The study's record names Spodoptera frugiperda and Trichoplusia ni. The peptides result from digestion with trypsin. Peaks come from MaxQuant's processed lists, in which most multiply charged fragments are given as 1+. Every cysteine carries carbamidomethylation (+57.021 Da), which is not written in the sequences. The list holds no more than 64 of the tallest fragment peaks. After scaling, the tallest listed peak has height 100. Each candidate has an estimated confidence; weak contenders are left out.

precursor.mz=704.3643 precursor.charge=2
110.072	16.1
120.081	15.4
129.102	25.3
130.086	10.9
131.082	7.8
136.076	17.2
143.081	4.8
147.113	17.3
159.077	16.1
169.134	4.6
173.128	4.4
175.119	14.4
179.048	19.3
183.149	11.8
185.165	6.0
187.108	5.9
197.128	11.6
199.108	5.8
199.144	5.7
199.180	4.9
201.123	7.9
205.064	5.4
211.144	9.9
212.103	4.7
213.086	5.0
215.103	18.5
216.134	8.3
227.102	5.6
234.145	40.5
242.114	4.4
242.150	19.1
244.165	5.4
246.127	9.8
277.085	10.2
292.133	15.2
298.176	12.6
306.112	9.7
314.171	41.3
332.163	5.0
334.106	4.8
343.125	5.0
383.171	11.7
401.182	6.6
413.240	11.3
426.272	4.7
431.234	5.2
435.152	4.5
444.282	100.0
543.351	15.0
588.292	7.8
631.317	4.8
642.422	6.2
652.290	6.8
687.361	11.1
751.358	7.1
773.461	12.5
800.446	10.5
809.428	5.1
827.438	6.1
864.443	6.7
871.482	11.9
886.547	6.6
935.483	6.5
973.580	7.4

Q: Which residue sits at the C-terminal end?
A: Residue: lysine (K).

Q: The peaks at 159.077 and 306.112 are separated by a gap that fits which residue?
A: Observed difference: 147.035. Matching residue: methionine (M) with oxidation. Residue mass: 147.035.

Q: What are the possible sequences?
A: TGM[Oxidation]ESLMVVPISK 99%

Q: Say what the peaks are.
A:
m/z 147.113: y1
m/z 234.145: y2
m/z 444.282: y4
m/z 543.351: y5
m/z 642.422: y6
m/z 773.461: y7
m/z 886.547: y8
m/z 973.580: y9
m/z 159.077: b2
m/z 306.112: b3
m/z 435.152: b4
m/z 129.102: y1-H2O
m/z 130.086: y1-NH3
m/z 216.134: y2-H2O
m/z 426.272: y4-H2O
m/z 242.114: b3-CH4SO
m/z 131.082: a2
m/z 298.176: internal-PIS
m/z 332.163: internal-SLM
m/z 334.106: internal-GM[Oxidation]E
m/z 431.234: internal-SLMV